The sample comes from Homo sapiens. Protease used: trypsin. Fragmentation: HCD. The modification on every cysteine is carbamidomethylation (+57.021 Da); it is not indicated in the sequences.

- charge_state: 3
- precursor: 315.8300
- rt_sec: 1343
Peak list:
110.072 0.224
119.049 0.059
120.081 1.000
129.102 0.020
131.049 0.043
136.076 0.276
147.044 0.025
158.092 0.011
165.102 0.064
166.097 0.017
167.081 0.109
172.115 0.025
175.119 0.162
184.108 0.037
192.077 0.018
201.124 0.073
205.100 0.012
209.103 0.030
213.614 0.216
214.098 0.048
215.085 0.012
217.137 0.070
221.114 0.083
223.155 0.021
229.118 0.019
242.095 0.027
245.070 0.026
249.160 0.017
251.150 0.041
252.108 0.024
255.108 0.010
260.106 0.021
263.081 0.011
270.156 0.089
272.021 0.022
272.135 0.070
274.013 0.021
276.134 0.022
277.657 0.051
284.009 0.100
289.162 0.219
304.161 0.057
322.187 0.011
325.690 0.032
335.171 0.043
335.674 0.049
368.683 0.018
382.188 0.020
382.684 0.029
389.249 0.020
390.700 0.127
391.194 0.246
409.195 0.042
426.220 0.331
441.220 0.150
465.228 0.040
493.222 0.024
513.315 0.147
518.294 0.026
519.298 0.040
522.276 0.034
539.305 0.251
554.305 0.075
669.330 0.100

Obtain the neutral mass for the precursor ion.
The value is 944.468 Da, the product of (m/z − 1.00728) and 3.

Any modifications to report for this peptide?
No modification to report.

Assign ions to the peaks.
120.081 (imm F); 426.220 (y3); 539.305 (y4); 391.194 (y6-NH3++); 110.072 (imm H); 289.162 (y2); 213.614 (y3++); 175.119 (y1); 270.156 (y4++); 272.135 (y2-NH3); 335.674 (y5++); 409.195 (y3-NH3); 251.150 (int. LH); 522.276 (y4-NH3); 252.108 (int. HN); 276.134 (b2); 223.155 (int. LH-CO); 260.106 (int. QM); 382.188 (int. MLH); 205.100 (y3-NH3++); 158.092 (y1-NH3)

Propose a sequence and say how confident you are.
FQMLHNR
Conf.: near certain

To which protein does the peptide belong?
Centrosomal protein of 135 kDa (CEP135, Q66GS9), residues 883 to 889.